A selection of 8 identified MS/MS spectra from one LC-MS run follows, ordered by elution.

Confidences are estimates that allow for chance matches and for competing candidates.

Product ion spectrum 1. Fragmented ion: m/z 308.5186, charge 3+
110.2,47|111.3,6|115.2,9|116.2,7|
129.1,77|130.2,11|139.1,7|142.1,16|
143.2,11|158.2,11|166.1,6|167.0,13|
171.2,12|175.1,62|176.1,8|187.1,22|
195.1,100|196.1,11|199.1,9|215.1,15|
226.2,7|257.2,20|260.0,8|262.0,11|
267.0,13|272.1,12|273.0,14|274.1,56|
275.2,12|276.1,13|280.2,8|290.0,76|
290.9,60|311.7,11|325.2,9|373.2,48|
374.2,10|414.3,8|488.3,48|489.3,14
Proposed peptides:
1. HGLKDVVR	secure, 99%
Precursor mass error: -0.9 ppm
Share of listed intensity explained: 43%
Measured neutral mass: 922.534 Da
Assignments:
| m/z | ion |
|---|---|
| 175.1 | y1+ +R |
| 274.1 | y2+ +V |
| 373.2 | y3+ +V |
| 187.1 | y3++ |
| 488.3 | y4+ +D |
| 195.1 | b2+ +HG |
| 276.1 | b5++ +LKD |
| 167.0 | a2+ |
| 280.2 | a3+ |
| 374.2 | y3+ isotope |
| 489.3 | y4+ isotope |

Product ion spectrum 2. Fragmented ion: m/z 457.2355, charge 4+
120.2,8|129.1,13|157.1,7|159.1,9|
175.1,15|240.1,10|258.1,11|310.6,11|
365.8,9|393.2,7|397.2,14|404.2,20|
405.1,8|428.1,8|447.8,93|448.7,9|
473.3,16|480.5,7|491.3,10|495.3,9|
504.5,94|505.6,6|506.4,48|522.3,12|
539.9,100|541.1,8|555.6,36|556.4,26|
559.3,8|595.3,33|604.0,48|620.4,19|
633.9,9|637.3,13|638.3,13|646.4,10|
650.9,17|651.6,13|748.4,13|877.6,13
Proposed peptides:
1. KGFASEQAISREEAFR	secure, 99%
Precursor mass error: +0.6 ppm
Share of listed intensity explained: 58%
Measured neutral mass: 1824.913 Da
Assignments:
| m/z | ion |
|---|---|
| 175.1 | y1+ +R |
| 393.2 | y3+ +AF |
| 522.3 | y4+ +E |
| 447.8 | y7++ +SRE |
| 504.5 | y8++ +I |
| 539.9 | y9++ +A |
| 604.0 | y10++ +Q |
| 404.2 | b4+ |
| 491.3 | b5+ +S |
| 620.4 | b6+ +E |
| 310.6 | b6++ |
| 748.4 | b7+ +Q |
| 157.1 | y1-H2O+ |
| 495.3 | y8-H2O++ |
| 473.3 | b5-H2O+ |
| 120.2 | immonium F |

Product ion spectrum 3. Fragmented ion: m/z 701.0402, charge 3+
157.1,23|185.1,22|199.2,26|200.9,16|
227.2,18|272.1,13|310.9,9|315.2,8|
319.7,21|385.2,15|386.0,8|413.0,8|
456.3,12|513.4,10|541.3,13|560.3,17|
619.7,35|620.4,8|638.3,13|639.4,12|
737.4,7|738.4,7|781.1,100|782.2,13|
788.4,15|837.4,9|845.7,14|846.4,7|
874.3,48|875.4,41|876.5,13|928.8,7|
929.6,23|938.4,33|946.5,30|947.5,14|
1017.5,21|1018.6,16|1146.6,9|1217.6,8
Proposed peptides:
1. LLQGEPPVRDSGDVPPTPAR	probable, 90%
Precursor mass error: +1.1 ppm
Share of listed intensity explained: 46%
Measured neutral mass: 2100.099 Da
Assignments:
| m/z | ion |
|---|---|
| 737.4 | y7+ |
| 456.3 | y13+++ |
| 845.7 | y16++ +EPP |
| 874.3 | y17++ +G |
| 938.4 | y18++ +Q |
| 227.2 | b2+ +LL |
| 928.8 | b18++ |
| 157.1 | y1-H2O+ |
| 199.2 | a2+ |
| 319.7 | y6++ or b6++ |
| 541.3 | y5+ or b5+ |
| 620.4 | b6-H2O+ or y6-H2O+ |
| 638.3 | b6+ or y6+ |
| 781.1 | y15++ or b15++ |

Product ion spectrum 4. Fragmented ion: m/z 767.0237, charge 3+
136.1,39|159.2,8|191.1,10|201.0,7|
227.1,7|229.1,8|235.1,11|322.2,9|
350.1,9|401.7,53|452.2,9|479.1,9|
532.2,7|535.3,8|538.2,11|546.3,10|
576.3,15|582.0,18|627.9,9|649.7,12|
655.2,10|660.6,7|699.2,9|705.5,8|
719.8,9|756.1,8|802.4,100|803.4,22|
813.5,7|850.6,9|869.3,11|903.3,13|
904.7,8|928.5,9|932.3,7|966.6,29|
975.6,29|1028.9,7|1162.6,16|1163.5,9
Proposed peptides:
1. YWNVDRQEAYATPEAAMQR	probable, 90%
Precursor mass error: +0.2 ppm
Share of listed intensity explained: 70%
Measured neutral mass: 2298.049 Da
Assignments:
| m/z | ion |
|---|---|
| 576.3 | y5+ |
| 705.5 | y6+ +E |
| 802.4 | y7+ +P |
| 401.7 | y7++ |
| 903.3 | y8+ +T |
| 452.2 | y8++ |
| 869.3 | y15++ |
| 975.6 | y17++ +NV |
| 350.1 | b2+ +YW |
| 546.3 | b8++ |
| 1162.6 | b9+ +A |
| 582.0 | b9++ |
| 699.2 | b11++ +YA |
| 966.6 | y17-H2O++ |
| 322.2 | a2+ |
| 136.1 | immonium Y |
| 159.2 | immonium W |
| 803.4 | y7+ isotope |
| 1163.5 | b9+ isotope |

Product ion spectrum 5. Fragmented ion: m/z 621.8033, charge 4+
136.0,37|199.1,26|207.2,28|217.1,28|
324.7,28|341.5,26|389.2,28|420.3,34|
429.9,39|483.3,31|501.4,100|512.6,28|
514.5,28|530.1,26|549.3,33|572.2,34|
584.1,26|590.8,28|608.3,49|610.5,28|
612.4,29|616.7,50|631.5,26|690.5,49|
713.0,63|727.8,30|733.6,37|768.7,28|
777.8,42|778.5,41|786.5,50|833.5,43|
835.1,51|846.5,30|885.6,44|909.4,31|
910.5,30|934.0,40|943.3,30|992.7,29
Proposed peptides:
1. KGDTVVDTDEYIRDGATVEAMAK	secure, 99%
Precursor mass error: -0.4 ppm
Share of listed intensity explained: 47%
Measured neutral mass: 2483.184 Da
Assignments:
| m/z | ion |
|---|---|
| 420.3 | y4+ |
| 549.3 | y5+ +E |
| 324.7 | y6++ +V |
| 631.5 | y12++ |
| 777.8 | y14++ +EY |
| 835.1 | y15++ +D |
| 885.6 | y16++ +T |
| 590.8 | y16+++ |
| 943.3 | y17++ +D |
| 786.5 | y22+++ |
| 501.4 | b5+ |
| 612.4 | b11++ |
| 768.7 | y14-H2O++ |
| 483.3 | b5-H2O+ |
| 713.0 | y13++ or b20+++ |
| 992.7 | y10+ or y18++ |
| 136.0 | immonium Y |

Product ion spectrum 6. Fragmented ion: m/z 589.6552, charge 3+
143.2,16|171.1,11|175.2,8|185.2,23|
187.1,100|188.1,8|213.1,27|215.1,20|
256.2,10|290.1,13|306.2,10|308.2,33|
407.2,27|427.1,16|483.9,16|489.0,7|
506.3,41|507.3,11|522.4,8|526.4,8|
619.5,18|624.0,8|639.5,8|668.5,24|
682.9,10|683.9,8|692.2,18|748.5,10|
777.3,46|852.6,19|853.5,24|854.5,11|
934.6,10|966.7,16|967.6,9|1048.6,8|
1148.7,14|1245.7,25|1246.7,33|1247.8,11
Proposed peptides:
1. TIAVHPTLGEELVTMR	secure, 99%
Precursor mass error: +2.3 ppm
Share of listed intensity explained: 51%
Measured neutral mass: 1765.944 Da
Assignments:
| m/z | ion |
|---|---|
| 175.2 | y1+ +R |
| 306.2 | y2+ +M |
| 407.2 | y3+ +T |
| 506.3 | y4+ +V |
| 748.5 | y6+ +EL |
| 934.6 | y8+ +GE |
| 1245.7 | y11+ +PTL |
| 692.2 | y12++ +H |
| 777.3 | y14++ +AV |
| 215.1 | b2+ +TI |
| 522.4 | b5+ +AVH |
| 682.9 | y12-H2O++ |
| 187.1 | a2+ |
| 619.5 | y5+ or b6+ |
| 1148.7 | y10+ or b11+ |
| 507.3 | y4+ isotope |

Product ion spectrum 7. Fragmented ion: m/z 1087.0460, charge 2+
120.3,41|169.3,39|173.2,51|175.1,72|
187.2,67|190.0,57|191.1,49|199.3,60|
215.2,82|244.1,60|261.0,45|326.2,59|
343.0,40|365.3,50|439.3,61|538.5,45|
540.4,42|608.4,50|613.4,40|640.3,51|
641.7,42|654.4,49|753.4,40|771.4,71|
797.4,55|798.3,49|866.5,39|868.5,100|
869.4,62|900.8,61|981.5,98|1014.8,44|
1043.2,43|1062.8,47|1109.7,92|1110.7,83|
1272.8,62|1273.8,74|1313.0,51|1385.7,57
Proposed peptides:
1. TIMAGNTVLYGAIAGEC(+57.02)YIR	probable, 90%
Precursor mass error: +3.1 ppm
Share of listed intensity explained: 36%
Measured neutral mass: 2172.077 Da
Assignments:
| m/z | ion |
|---|---|
| 175.1 | y1+ +R |
| 797.4 | y6+ |
| 868.5 | y7+ +A |
| 981.5 | y8+ +I |
| 1109.7 | y10+ +GA |
| 1272.8 | y11+ +Y |
| 1385.7 | y12+ +L |
| 215.2 | b2+ +TI |
| 771.4 | b8-NH3+ |
| 187.2 | a2+ |
| 869.4 | y7+ isotope |

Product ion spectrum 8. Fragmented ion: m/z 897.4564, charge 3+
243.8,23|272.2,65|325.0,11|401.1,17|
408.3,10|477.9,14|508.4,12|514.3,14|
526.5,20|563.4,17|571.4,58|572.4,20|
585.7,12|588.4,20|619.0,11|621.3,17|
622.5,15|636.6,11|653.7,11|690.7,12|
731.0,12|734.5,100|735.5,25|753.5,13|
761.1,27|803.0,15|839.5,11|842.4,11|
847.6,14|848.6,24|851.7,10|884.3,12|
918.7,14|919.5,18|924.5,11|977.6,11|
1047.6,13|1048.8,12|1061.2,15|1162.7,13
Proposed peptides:
1. LDITTLDGGSAGSVELNEAIYGLEPR	probable, 90%
Precursor mass error: +1.0 ppm
Share of listed intensity explained: 44%
Measured neutral mass: 2689.347 Da
Assignments:
| m/z | ion |
|---|---|
| 272.2 | y2+ +PR |
| 401.1 | y3+ +E |
| 514.3 | y4+ +L |
| 571.4 | y5+ +G |
| 734.5 | y6+ +Y |
| 847.6 | y7+ +I |
| 918.7 | y8+ +A |
| 1047.6 | y9+ +E |
| 572.4 | y5+ isotope |
| 735.5 | y6+ isotope |

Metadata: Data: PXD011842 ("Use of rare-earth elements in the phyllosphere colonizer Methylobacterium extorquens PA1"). Sample organism: Methylorubrum extorquens PA1. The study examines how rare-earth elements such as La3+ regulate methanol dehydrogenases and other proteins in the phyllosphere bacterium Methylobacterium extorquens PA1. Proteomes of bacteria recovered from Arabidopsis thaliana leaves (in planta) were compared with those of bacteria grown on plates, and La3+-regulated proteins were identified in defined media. Cells lysed in 8 M urea by sonication, reduced with TCEP, alkylated with iodoacetamide, trypsin-digested, C18-desalted; nanoLC on a 50 cm EASY-Spray C18 column, Orbitrap Fusion DDA top-speed with HCD and ion-trap MS2. Experimental condition: strain: PA1; material: bacterial cells. Protein cleavage by trypsin. How were the spectra acquired? On Orbitrap Fusion, using HCD. Fragment m/z values are accurate only to about 0.5.